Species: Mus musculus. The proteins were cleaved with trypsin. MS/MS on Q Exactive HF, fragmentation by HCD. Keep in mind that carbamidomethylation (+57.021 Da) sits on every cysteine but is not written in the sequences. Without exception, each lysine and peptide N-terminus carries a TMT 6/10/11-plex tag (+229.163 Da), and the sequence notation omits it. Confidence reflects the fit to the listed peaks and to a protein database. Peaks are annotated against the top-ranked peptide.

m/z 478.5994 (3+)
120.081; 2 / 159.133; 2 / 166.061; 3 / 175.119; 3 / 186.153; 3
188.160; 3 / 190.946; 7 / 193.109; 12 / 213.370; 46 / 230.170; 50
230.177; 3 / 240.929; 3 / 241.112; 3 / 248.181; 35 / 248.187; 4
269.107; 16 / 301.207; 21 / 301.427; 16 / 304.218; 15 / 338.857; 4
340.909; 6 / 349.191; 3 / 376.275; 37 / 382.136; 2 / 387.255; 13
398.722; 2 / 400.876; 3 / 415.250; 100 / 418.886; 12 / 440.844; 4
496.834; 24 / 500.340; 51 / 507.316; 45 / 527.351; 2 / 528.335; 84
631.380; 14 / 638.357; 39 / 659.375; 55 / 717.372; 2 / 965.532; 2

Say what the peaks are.
mz,ion
376.275,y1 +K
507.316,y2 +M
638.357,y3 +M
301.207,b1 +A
415.250,b2 +N
528.335,b3 +L
659.375,b4 +M
398.722,b5^2 +H
387.255,a2
500.340,a3
631.380,a4
241.112,int MH-28
269.107,int MH
230.170,tag ion

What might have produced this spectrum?
1. ANLMHMMK	99%

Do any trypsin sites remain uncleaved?
No missed cleavages.

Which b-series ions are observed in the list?
b1, b2, b3, b4 and b5.